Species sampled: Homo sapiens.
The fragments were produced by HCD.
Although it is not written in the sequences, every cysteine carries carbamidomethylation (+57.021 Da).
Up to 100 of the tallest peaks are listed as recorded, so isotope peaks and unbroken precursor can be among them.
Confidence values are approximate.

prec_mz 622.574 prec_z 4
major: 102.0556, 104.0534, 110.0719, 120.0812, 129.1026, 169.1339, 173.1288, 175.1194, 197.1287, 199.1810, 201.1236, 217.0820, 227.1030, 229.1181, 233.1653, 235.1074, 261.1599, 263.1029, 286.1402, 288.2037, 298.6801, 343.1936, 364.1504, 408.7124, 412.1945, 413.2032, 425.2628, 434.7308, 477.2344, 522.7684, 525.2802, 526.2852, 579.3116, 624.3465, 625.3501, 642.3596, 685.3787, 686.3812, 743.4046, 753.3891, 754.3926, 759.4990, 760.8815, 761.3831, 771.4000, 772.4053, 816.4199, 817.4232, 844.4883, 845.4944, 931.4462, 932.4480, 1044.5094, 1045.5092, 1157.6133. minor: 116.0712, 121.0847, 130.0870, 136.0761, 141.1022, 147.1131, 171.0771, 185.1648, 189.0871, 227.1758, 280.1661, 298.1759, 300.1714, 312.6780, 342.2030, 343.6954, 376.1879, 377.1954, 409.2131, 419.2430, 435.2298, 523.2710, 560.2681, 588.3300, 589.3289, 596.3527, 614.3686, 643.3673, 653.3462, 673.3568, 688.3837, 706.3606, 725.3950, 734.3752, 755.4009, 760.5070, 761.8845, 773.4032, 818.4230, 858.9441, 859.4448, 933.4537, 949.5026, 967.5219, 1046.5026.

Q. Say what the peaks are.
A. 175.1194 (y1 +R); 288.2037 (y2 +I); 425.2628 (y3 +H); 588.3300 (y4 +Y); 685.3787 (y5 +P); 343.1936 (y5++); 816.4199 (y6 +M); 408.7124 (y6++); 931.4462 (y7 +D); 522.7684 (y8++ +L); 1157.6133 (y9 +L); 579.3116 (y9++); 760.8815 (y12++ +TDF); 858.9441 (y14++ +PV); 217.0820 (b2 +ES); 642.3596 (b6); 771.4000 (b7 +E); 434.7308 (b8++ +P); 967.5219 (b9 +V); 412.1945 (b4-H2O); 525.2802 (b5-H2O); 624.3465 (b6-H2O); 312.6780 (b6-H2O++); 753.3891 (b7-H2O); 102.0556 (a1); 189.0871 (a2); 743.4046 (a7); 169.1339 (int. PV-CO); 173.1288 (int. VT-CO); 197.1287 (int. PV); 199.1810 (int. LL-CO); 201.1236 (int. VT); 227.1030 (int. EP); 227.1758 (int. LL); 229.1181 (int. VE); 233.1653 (int. FL-CO); 235.1074 (int. DF-CO); 261.1599 (int. FL); 263.1029 (int. DF); 280.1661 (int. PVT-H2O); 298.1759 (int. PVT); 342.2030 (int. LVE); 364.1504 (int. TDF); 376.1879 (int. DFL); 413.2032 (int. PVTD); 477.2344 (int. TDFL); 673.3568 (int. PVTDFL); 104.0534 (imm(M)); 110.0719 (imm(H)); 120.0812 (imm(F)); 136.0761 (imm(Y)); 121.0847 (imm(F) M+1); 343.6954 (y5++ M+1); 409.2131 (y6++ M+1); 435.2298 (b8++ M+1); 523.2710 (y8++ M+1); 526.2852 (b5-H2O M+1); 589.3289 (y4 M+1); 625.3501 (b6-H2O M+1); 643.3673 (b6 M+1); 686.3812 (y5 M+1); 754.3926 (b7-H2O M+1); 755.4009 (b7-H2O M+2); 761.3831 (y12++ M+1); 761.8845 (y12++ M+2); 772.4053 (b7 M+1); 773.4032 (b7 M+2); 817.4232 (y6 M+1); 818.4230 (y6 M+2); 859.4448 (y14++ M+1); 932.4480 (y7 M+1); 933.4537 (y7 M+2)

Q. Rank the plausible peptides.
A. ESGRLVEPVTDFLLDMPYHIR, probability 99%

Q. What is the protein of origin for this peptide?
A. Platelet-derived growth factor receptor beta (PDGFRB, P09619), residues 253 to 273.

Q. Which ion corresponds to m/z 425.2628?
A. That peak, m/z 425.2628, is y3: the last 3 residues (HIR), charge 1+.

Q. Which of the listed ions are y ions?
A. y1, y2, y3, y4, y5, y6, y7, y8, y9, y12 and y14.

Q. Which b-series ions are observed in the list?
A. b2, b6, b7, b8 and b9.